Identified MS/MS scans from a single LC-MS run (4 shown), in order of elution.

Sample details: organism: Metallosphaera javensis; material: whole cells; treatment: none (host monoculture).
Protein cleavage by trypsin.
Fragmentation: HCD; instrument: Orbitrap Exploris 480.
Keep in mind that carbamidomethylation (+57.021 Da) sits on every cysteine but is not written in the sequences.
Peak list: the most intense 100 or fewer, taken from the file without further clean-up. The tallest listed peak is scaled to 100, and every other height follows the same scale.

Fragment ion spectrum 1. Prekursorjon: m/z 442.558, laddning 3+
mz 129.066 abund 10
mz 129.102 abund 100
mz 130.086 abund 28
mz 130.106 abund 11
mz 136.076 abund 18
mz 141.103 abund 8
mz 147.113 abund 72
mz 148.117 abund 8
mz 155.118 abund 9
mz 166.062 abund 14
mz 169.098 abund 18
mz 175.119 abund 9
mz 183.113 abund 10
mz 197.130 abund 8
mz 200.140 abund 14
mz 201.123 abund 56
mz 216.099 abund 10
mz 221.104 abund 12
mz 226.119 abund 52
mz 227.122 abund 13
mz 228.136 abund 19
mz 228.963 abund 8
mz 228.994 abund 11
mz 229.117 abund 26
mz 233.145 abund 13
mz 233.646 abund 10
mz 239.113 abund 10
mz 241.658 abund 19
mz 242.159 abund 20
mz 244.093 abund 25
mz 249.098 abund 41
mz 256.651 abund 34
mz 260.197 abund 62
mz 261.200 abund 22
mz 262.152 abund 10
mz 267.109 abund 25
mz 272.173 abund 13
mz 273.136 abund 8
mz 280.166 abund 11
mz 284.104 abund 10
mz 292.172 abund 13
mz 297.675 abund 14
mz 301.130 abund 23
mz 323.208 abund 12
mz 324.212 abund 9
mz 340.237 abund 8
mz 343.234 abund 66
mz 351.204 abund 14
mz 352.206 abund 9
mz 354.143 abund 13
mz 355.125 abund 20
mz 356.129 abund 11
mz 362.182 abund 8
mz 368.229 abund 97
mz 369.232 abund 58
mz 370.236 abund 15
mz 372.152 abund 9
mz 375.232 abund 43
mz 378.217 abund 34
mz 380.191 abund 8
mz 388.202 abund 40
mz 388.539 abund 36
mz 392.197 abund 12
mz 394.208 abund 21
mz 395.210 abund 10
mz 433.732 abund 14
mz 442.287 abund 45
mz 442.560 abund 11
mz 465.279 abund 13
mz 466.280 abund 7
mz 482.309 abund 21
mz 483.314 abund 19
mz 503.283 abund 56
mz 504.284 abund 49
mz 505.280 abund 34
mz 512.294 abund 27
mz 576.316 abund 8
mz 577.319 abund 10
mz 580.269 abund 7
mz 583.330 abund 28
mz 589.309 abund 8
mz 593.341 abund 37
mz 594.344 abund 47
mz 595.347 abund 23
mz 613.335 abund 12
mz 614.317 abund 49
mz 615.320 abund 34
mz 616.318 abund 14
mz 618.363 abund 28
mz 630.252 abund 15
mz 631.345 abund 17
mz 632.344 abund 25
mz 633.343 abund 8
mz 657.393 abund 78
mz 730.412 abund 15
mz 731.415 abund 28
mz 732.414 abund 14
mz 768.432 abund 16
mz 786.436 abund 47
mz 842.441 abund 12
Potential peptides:
1. YHEEALAHLSR (very likely)
Observed mass: 1324.652 Da | Residues whose order the peaks leave open: E3-A5
Fragment annotation: Y immonium 136.076, y1 175.119, y4 2+ 256.651, y2 262.152, a2 273.136, y5 2+ 292.172, b2 301.130, y3 375.232, y10 3+ 388.202, y10 3+ 13C 388.539, p 3+ 442.560, y4 512.294, y5 583.330, b5 630.252
Looks chimeric with: KAPAPQVQGADLK (3+, m/z 441.59): y1 147.113, b2 200.140, y2 260.197, b4 368.229, b5 465.279, y5 503.283, b6 593.341, y6 631.345, y7 730.412

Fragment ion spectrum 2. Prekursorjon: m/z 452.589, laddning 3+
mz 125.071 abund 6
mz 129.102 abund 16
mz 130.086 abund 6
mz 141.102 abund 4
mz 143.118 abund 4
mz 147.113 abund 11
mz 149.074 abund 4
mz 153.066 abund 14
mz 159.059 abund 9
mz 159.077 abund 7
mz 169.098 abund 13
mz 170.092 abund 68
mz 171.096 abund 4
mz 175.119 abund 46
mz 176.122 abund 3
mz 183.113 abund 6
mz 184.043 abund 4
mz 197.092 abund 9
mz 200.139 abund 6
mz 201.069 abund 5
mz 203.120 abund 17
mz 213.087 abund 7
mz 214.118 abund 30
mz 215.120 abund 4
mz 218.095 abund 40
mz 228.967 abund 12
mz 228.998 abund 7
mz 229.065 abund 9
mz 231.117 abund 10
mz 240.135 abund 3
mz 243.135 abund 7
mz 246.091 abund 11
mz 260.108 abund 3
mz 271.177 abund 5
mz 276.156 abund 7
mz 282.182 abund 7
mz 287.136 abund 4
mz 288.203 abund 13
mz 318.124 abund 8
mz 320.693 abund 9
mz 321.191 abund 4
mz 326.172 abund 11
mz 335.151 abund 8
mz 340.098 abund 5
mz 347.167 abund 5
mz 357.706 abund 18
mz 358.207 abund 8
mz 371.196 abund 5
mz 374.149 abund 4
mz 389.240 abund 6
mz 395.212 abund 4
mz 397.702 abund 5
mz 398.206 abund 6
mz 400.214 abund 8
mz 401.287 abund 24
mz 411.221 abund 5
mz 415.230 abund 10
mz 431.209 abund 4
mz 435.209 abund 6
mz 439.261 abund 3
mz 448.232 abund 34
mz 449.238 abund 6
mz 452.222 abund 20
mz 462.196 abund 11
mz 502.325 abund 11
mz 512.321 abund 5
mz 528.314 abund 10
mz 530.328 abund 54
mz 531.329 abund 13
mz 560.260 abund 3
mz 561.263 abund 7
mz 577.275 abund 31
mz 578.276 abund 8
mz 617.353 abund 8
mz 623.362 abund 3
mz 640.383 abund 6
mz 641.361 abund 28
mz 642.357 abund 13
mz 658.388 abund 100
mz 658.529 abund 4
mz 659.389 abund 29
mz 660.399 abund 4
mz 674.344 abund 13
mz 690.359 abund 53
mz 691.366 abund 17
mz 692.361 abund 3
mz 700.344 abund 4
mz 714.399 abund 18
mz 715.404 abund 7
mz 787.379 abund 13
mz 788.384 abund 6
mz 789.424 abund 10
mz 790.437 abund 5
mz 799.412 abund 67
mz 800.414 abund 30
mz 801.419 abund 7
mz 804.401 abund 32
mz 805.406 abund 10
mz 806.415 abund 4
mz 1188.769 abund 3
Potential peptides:
1. KTQGLNPDILEK (very likely)
Observed mass: 1354.745 Da | Residues whose order the peaks leave open: K1-G4
Fragment annotation: y1-H2O 129.102, y1-NH3 130.086, y1 147.113, y2 276.156, y6 2+ 357.706, y6 2+ 13C 358.207, y3 389.240, b4-NH3 398.206, b4 415.230, y4 502.325, b5 528.314, y5 617.353, b6 642.357, y6 714.399, y6 13C 715.404

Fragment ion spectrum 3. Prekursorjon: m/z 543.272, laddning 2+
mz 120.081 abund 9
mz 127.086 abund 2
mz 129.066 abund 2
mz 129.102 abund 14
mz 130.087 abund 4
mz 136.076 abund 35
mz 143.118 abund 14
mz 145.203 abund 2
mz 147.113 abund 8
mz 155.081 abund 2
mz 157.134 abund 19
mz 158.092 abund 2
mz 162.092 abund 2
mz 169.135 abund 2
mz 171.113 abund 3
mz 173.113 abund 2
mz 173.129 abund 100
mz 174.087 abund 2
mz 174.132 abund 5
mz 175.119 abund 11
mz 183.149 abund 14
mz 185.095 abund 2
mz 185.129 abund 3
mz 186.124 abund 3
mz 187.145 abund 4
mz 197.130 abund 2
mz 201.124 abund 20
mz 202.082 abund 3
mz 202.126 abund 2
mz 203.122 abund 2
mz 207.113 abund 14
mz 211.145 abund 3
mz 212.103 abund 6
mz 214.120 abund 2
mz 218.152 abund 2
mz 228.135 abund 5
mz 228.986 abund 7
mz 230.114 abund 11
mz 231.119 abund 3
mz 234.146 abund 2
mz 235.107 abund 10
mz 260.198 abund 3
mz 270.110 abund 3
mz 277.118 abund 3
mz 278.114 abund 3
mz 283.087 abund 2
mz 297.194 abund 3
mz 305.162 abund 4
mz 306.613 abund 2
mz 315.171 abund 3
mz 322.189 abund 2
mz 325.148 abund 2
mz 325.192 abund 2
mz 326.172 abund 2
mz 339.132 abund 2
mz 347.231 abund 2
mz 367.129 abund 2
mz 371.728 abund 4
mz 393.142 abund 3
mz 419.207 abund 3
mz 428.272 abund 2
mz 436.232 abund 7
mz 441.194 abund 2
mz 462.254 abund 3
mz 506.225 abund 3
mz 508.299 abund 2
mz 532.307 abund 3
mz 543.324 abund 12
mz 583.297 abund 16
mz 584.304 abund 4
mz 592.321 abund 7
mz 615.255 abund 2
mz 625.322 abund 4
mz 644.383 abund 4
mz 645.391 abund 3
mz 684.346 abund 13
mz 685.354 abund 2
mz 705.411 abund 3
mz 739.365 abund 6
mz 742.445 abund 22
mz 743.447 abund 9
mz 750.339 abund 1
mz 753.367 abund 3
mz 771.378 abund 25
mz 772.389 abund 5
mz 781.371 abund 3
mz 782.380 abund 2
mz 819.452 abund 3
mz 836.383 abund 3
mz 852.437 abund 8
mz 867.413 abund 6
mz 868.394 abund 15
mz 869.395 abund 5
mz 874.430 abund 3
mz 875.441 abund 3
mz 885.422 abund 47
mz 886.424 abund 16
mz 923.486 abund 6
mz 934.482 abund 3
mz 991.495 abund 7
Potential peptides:
1. SINSTFNFR (near certain)
Observed mass: 1084.529 Da | Residues whose order the peaks leave open: S1-I2
Fragment annotation: F immonium 120.081, y1-NH3 158.092, a2 173.129, internal NS-CO 174.087, a2 13C 174.132, y1 175.119, b2 201.124, internal NS 202.082, b2 13C 202.126, internal IN 228.135, y2-NH3 305.162, b3 315.171, y2 322.189, y3-NH3 419.207, y3 436.232, y4 583.297, y4 13C 584.304, y5 684.346, y5 13C 685.354, y6-H2O 753.367, y6 771.378, y7-H2O 867.413, y7-NH3 868.394, y7-NH3 13C 869.395, y7 885.422, y7 13C 886.424

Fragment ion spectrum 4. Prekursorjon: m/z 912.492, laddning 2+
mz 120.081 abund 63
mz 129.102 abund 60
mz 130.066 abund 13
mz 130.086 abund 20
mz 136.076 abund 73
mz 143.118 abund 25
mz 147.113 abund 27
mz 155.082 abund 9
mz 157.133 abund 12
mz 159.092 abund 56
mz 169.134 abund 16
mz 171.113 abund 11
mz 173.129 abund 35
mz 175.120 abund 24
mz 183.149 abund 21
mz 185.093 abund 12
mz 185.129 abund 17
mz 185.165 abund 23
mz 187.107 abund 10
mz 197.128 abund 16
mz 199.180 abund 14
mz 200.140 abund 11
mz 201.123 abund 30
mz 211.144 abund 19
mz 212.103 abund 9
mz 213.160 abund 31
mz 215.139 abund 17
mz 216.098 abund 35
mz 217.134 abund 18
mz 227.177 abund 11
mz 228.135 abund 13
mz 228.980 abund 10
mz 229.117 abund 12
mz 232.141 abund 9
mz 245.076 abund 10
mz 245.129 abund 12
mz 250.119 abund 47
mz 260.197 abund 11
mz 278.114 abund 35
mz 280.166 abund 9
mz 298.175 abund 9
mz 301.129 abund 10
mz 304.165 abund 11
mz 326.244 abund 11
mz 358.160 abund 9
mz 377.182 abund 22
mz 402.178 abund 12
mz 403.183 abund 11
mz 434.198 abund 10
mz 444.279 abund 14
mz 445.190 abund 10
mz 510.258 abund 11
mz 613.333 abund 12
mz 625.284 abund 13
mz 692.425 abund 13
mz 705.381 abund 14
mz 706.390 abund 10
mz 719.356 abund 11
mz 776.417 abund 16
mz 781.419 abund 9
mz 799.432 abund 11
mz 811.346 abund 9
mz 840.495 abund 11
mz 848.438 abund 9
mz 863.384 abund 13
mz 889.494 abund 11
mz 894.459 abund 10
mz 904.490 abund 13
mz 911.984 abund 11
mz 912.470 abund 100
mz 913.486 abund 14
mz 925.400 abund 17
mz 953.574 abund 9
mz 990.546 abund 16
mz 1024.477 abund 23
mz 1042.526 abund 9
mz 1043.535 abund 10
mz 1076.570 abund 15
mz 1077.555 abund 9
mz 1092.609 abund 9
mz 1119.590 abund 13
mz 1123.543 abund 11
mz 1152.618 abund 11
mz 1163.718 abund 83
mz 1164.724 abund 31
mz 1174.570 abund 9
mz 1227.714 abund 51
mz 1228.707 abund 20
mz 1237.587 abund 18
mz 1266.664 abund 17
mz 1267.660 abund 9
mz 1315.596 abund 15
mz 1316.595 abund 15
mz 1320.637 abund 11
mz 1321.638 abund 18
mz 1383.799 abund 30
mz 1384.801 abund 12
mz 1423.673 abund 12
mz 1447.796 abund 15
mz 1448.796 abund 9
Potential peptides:
1. NYVGYPIIAVLM(ox)LEGR (near certain)
Observed mass: 1822.969 Da | Residues whose order the peaks leave open: N1-Y2, P6-I8, A9-E14
Fragment annotation: Y immonium 136.076, y1 175.120, y2 232.141, a2 250.119, b2 278.114, b3 377.182, b4 434.198, y8-CH4SO 840.495, y8 904.490, y9-CH4SO 953.574, y11-CH4SO 1163.718, y11-CH4SO 13C 1164.724, y11 1227.714, y11 13C 1228.707, y13-CH4SO 1383.799, y13-CH4SO 13C 1384.801, y13 1447.796, y13 13C 1448.796